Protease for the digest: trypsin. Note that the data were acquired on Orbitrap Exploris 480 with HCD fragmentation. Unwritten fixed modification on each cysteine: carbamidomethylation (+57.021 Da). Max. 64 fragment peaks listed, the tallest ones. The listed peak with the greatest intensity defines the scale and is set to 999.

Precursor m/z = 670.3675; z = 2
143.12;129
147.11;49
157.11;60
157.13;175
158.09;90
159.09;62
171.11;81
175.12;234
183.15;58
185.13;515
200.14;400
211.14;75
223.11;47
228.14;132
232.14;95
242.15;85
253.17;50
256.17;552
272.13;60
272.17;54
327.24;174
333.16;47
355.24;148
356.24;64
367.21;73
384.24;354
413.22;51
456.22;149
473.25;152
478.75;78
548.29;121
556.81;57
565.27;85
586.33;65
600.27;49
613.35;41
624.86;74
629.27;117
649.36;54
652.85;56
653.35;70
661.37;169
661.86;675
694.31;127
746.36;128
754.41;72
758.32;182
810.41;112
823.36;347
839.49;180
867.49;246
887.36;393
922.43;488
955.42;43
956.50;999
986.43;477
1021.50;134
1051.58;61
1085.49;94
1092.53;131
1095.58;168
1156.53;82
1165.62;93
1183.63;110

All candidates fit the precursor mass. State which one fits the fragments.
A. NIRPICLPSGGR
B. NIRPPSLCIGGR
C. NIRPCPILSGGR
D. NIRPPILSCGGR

Result: A, NIRPICLPSGGR. Ion types: b and y; matched: 15 for A, 10 for B, 10 for C and 10 for D.

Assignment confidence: 99%
Labelled peaks: 175.12: y1; 232.14: y2; 473.25: y5; 586.33: y6; 746.36: y7; 956.50: y9; 478.75: y9^2+; 556.81: y10^2+; 613.35: y11^2+; 228.14: b2; 384.24: b3; 754.41: b6; 867.49: b7; 1051.58: b9; 1165.62: b11; 157.11: y1-H2O; 158.09: y1-NH3; 272.13: y3-NH3; 456.22: y5-NH3; 1095.58: y10-NH3; 548.29: y10-NH3^2+; 367.21: b3-NH3; 200.14: a2; 356.24: a3; 839.49: a7; 661.37: precursor-H2O^2+; 661.86: precursor-NH3^2+; 183.15: int. PI-CO; 211.14: int. PI
Looks chimeric with: LAAVVEESYM[Oxidation]GR/2 at m/z 670.83, with 185.13: b2; 256.17: b3; 355.24: b4; 629.27: y5; 758.32: y6; 887.36: y7; 986.43: y8; 1085.49: y9; 1156.53: y10